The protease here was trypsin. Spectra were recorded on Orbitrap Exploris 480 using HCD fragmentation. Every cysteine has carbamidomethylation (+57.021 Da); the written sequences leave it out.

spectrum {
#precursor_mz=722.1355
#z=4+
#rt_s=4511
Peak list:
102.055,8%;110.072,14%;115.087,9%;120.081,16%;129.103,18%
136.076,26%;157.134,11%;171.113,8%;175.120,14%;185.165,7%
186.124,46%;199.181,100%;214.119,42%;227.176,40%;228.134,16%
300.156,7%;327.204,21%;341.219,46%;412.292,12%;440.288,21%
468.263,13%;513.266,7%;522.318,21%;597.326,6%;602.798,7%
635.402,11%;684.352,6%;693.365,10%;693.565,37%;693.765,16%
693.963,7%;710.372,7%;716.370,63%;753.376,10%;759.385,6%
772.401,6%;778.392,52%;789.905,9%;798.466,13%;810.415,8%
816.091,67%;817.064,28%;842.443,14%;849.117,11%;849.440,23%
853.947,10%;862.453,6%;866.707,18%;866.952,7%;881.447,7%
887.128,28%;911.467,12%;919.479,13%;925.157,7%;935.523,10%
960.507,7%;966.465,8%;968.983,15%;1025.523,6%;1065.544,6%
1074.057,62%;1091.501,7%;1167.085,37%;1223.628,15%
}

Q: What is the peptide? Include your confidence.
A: {"IINVIGEPIDDKGEINTEHYLPIHR": "confident"}

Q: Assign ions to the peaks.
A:
- immonium E, 102.055
- immonium H, 110.072
- immonium Y, 136.076
- int. IG, 171.113
- y1, 175.120
- int. KG, 186.124
- a2, 199.181
- int. NV, 214.119
- b2, 227.176
- int. IN, 228.134
- int. IGE, 300.156
- int. INV, 327.204
- b3, 341.219
- a4, 412.292
- b4, 440.288
- y7^2, 468.263
- y4, 522.318
- y5, 635.402
- y18^3, 716.370
- y19^3, 759.385
- y20^3, 778.392
- y13^2, 789.905
- y6, 798.466
- y21^3, 816.091
- y22^3, 849.117
- y14^2, 853.947
- y23^3, 887.128
- y7, 935.523
- y16^2, 968.983
- y17^2, 1025.523
- y18-NH3^2, 1065.544
- y18^2, 1074.057
- y20^2, 1167.085
- y21^2, 1223.628